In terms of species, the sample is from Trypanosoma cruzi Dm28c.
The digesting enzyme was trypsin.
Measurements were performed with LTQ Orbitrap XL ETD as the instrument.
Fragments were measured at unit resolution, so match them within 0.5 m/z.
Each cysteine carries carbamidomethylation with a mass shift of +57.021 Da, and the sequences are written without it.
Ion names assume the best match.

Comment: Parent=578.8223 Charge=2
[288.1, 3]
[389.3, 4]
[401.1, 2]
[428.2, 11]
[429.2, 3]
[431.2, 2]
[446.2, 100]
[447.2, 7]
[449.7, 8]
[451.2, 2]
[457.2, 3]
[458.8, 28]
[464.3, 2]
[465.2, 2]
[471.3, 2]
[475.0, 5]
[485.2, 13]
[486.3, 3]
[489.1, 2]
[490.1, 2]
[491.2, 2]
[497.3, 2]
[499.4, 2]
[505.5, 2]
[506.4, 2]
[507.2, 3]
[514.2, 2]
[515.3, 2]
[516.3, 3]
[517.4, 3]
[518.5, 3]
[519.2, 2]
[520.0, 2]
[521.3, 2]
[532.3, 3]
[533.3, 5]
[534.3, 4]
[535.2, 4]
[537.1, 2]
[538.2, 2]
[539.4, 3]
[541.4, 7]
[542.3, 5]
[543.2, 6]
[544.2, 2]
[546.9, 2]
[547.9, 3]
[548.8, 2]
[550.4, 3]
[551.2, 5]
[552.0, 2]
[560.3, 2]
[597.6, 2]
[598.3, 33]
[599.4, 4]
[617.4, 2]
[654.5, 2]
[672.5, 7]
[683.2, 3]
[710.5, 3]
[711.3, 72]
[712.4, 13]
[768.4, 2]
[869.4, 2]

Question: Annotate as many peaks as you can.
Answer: {"y2 +LR": 288.1, "y3 +T": 389.3, "y4 +G": 446.2, "y8++": 458.8, "b4": 485.2, "b5 +L": 598.3, "b6 +L": 711.3, "b8 +GT": 869.4, "y4-H2O": 428.2, "y5-H2O": 541.4, "y8-H2O++": 449.7, "a4": 457.2, "y4 isotope": 447.2, "b4 isotope": 486.3, "b5 isotope": 599.4, "b6 isotope": 712.4}

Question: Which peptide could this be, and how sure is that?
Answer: [-17.0265]-QEPFLLGTLR - 0.99

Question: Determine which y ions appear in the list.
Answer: y2, y3, y4 and y8.

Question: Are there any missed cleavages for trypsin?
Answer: No.

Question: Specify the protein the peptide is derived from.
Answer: D-alanyl-glycyl endopeptidase-like protein (C3747_45g215, A0A2V2WXZ4), residues 98 to 107; the same sequence is also encoded elsewhere (other genes: 5).